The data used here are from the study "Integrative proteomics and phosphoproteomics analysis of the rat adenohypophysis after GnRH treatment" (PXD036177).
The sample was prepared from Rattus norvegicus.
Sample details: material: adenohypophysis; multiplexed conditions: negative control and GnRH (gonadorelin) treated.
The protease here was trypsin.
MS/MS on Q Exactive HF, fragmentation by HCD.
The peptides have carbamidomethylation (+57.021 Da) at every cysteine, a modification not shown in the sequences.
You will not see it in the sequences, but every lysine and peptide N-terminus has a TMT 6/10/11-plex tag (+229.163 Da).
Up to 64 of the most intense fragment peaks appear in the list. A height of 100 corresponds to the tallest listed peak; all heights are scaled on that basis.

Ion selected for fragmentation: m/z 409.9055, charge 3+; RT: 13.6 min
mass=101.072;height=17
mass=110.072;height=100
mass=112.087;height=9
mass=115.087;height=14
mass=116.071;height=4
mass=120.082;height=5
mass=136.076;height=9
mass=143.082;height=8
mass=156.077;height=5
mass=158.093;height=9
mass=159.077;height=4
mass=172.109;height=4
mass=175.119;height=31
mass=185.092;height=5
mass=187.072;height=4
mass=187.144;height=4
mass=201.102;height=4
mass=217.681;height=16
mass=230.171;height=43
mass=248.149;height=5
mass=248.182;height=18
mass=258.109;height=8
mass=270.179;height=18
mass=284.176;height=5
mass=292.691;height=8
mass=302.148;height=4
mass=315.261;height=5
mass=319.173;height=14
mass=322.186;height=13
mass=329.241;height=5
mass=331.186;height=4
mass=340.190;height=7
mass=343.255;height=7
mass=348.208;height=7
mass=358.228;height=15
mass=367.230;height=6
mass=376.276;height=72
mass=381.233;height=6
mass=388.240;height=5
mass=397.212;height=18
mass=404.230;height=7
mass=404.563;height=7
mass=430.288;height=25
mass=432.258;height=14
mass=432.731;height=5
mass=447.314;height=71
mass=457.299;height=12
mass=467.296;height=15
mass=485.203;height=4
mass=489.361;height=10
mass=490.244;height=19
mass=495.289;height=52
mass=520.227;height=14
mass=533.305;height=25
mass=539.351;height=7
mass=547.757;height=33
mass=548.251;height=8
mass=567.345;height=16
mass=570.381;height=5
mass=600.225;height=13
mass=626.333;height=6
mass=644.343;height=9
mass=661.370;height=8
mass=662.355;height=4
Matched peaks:
m/z 110.072: immonium H
m/z 230.171: cleaved tag
m/z 175.119: y1
m/z 430.288: b2
m/z 533.305: y5
m/z 101.072: immonium Q
m/z 567.345: b3
m/z 432.258: y4
m/z 319.173: y3
m/z 644.343: y6-NH3
m/z 158.093: y1-NH3
m/z 112.087: immonium R-NH3
m/z 661.370: y6
m/z 404.563: prec-NH3³⁺ 13C
m/z 343.255: b1
m/z 404.230: prec-NH3³⁺
m/z 539.351: a3
m/z 348.208: b4²⁺
m/z 315.261: a1
m/z 284.176: b3²⁺
m/z 331.186: y6²⁺
m/z 302.148: y3-NH3
Proposed sequence: LSHQTIGSR, probability 0.99
Molecular formula: C49[13C]4H91N16[15N]O16
Monoisotopic mass: 1226.6934 Da
Matched intensity: 40%
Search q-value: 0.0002
Neutral mass: 1226.695 Da
Order not shown by the fragments: G7-S8